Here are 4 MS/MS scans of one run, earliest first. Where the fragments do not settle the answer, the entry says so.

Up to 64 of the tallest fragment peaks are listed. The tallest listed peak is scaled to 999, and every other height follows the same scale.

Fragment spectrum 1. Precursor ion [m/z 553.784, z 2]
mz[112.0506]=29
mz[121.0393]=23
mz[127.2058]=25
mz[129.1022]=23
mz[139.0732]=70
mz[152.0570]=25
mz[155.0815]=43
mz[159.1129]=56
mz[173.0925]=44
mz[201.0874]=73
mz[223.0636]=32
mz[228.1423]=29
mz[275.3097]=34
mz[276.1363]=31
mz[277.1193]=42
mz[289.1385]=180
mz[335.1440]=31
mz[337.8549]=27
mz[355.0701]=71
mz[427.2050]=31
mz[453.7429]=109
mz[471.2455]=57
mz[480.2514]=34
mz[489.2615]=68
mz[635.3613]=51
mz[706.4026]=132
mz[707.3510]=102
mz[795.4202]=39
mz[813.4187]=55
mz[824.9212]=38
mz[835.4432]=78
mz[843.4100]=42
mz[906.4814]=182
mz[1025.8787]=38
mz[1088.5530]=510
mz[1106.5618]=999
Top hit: EAAEAGRKQF, 0.99
Elemental formula: C47H75N15O16
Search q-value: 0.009
Observed mass: 1105.553 Da
Order not shown by the fragments: G6-K8
Annotated peaks:
mz[112.0506]=29 (unassigned)
mz[121.0393]=23 (unassigned)
mz[127.2058]=25 (unassigned)
mz[129.1022]=23 (unassigned)
mz[139.0732]=70 (unassigned)
mz[152.0570]=25 (unassigned)
mz[155.0815]=43 (unassigned)
mz[159.1129]=56 (unassigned)
mz[173.0925]=44 (a2)
mz[201.0874]=73 (b2)
mz[223.0636]=32 (unassigned)
mz[228.1423]=29 (unassigned)
mz[275.3097]=34 (unassigned)
mz[276.1363]=31 (y2-H2O)
mz[277.1193]=42 (y2-NH3)
mz[289.1385]=180 (unassigned)
mz[335.1440]=31 (unassigned)
mz[337.8549]=27 (unassigned)
mz[355.0701]=71 (unassigned)
mz[427.2050]=31 (unassigned)
mz[453.7429]=109 (y8^2)
mz[471.2455]=57 (b9^2)
mz[480.2514]=34 (y9-H2O^2)
mz[489.2615]=68 (y9^2)
mz[635.3613]=51 (y5)
mz[706.4026]=132 (y6)
mz[707.3510]=102 (unassigned)
mz[795.4202]=39 (b8-H2O)
mz[813.4187]=55 (b8)
mz[824.9212]=38 (unassigned)
mz[835.4432]=78 (y7)
mz[843.4100]=42 (unassigned)
mz[906.4814]=182 (y8)
mz[1025.8787]=38 (unassigned)
mz[1088.5530]=510 (unassigned)
mz[1106.5618]=999 (precursor)

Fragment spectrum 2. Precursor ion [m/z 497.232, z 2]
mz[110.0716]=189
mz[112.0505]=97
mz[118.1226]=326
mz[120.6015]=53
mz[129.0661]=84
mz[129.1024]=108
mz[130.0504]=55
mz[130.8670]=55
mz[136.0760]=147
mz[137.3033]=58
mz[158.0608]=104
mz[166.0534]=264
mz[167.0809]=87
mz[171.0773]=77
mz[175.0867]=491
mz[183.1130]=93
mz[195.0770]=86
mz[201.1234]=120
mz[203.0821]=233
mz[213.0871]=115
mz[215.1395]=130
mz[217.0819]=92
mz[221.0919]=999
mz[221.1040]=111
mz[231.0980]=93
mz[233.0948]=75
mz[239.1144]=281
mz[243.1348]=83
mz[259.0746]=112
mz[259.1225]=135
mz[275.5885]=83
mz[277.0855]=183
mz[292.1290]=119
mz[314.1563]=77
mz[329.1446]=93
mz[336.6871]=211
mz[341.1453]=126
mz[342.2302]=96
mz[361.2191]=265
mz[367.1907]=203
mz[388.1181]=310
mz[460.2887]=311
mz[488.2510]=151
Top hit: not identified
Observed mass: 992.449 Da

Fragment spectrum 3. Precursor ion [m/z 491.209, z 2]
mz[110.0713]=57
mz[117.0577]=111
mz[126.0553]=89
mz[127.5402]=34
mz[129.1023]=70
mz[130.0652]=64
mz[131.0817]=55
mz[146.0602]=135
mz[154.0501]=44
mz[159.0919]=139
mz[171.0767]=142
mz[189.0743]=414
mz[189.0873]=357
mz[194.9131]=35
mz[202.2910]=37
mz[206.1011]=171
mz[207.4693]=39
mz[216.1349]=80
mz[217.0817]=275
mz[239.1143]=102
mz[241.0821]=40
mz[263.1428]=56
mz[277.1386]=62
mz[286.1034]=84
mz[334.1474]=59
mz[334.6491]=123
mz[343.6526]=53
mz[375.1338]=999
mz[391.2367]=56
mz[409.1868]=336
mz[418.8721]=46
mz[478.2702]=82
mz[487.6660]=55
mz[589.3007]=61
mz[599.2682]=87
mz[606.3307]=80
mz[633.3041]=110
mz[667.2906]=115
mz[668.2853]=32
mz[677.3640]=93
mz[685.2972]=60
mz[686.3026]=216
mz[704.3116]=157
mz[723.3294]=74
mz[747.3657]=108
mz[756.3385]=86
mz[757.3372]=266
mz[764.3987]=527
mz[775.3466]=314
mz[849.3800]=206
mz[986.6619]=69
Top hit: not identified
Observed mass: 980.403 Da
Part of the spectrum fits: SESAQSKML, 2+, precursor 490.74. Ions: b2 217.0817, y2 263.1428, y3 391.2367, y4 478.2702, y5 606.3307, y6 677.3640, y7 764.3987, b8 849.3800

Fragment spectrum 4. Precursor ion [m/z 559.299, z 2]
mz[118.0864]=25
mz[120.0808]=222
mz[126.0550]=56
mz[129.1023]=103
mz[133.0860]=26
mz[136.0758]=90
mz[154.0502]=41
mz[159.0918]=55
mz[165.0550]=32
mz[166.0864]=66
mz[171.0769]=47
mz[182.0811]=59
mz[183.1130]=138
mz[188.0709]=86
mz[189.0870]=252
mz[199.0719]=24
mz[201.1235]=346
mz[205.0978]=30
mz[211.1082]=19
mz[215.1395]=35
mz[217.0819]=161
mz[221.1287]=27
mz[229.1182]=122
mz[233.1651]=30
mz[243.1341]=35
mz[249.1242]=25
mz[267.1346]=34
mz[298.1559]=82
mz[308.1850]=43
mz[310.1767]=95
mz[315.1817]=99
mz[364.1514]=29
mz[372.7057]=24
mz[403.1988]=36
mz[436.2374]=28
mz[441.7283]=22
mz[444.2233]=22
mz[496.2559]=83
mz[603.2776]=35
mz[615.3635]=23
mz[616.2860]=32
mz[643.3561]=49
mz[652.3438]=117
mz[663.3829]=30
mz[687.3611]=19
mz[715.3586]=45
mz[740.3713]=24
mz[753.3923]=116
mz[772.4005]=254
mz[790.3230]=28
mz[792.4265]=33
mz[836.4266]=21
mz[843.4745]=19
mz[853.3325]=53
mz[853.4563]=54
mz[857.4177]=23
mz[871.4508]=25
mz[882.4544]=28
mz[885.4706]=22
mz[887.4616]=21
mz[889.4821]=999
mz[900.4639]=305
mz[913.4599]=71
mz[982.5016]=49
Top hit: EVPERFLEV, 0.95
Elemental formula: C51H80N12O16
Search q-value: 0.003
Observed mass: 1116.583 Da
Order not shown by the fragments: E1-V2, R5-L7
Annotated peaks:
mz[118.0864]=25 (y1)
mz[120.0808]=222 (Imm-F)
mz[126.0550]=56 (unassigned)
mz[129.1023]=103 (unassigned)
mz[133.0860]=26 (unassigned)
mz[136.0758]=90 (unassigned)
mz[154.0502]=41 (unassigned)
mz[159.0918]=55 (unassigned)
mz[165.0550]=32 (unassigned)
mz[166.0864]=66 (unassigned)
mz[171.0769]=47 (unassigned)
mz[182.0811]=59 (unassigned)
mz[183.1130]=138 (unassigned)
mz[188.0709]=86 (unassigned)
mz[189.0870]=252 (unassigned)
mz[199.0719]=24 (unassigned)
mz[201.1235]=346 (a2)
mz[205.0978]=30 (unassigned)
mz[211.1082]=19 (b2-H2O)
mz[215.1395]=35 (unassigned)
mz[217.0819]=161 (unassigned)
mz[221.1287]=27 (unassigned)
mz[229.1182]=122 (b2)
mz[233.1651]=30 (unassigned)
mz[243.1341]=35 (unassigned)
mz[249.1242]=25 (unassigned)
mz[267.1346]=34 (unassigned)
mz[298.1559]=82 (unassigned)
mz[308.1850]=43 (unassigned)
mz[310.1767]=95 (unassigned)
mz[315.1817]=99 (unassigned)
mz[364.1514]=29 (unassigned)
mz[372.7057]=24 (unassigned)
mz[403.1988]=36 (unassigned)
mz[436.2374]=28 (b7^2)
mz[441.7283]=22 (unassigned)
mz[444.2233]=22 (unassigned)
mz[496.2559]=83 (unassigned)
mz[603.2776]=35 (unassigned)
mz[615.3635]=23 (unassigned)
mz[616.2860]=32 (unassigned)
mz[643.3561]=49 (int(PERFL))
mz[652.3438]=117 (unassigned)
mz[663.3829]=30 (y5)
mz[687.3611]=19 (unassigned)
mz[715.3586]=45 (unassigned)
mz[740.3713]=24 (b6-H2O)
mz[753.3923]=116 (unassigned)
mz[772.4005]=254 (int(PERFLE))
mz[790.3230]=28 (unassigned)
mz[792.4265]=33 (y6)
mz[836.4266]=21 (unassigned)
mz[843.4745]=19 (unassigned)
mz[853.3325]=53 (unassigned)
mz[853.4563]=54 (b7-H2O)
mz[857.4177]=23 (unassigned)
mz[871.4508]=25 (unassigned)
mz[882.4544]=28 (unassigned)
mz[885.4706]=22 (unassigned)
mz[887.4616]=21 (unassigned)
mz[889.4821]=999 (y7)
mz[900.4639]=305 (unassigned)
mz[913.4599]=71 (unassigned)
mz[982.5016]=49 (b8-H2O)
Another precursor seems to contribute: SEFTGVWKY, 2+, precursor 558.77. Ions: y1 182.0811, b2 217.0819, y2 310.1767, b3 364.1514, y3 496.2559, y5 652.3438, y6 753.3923, y7 900.4639

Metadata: Organism of origin: Homo sapiens. Sample conditions: material: primary tumor tissue (large intestine); clinical group: colorectal adenocarcinoma; extract: HLA class I peptides (W6/32 immunoprecipitation). Protease: none. Acquisition instrument: Orbitrap Ascend.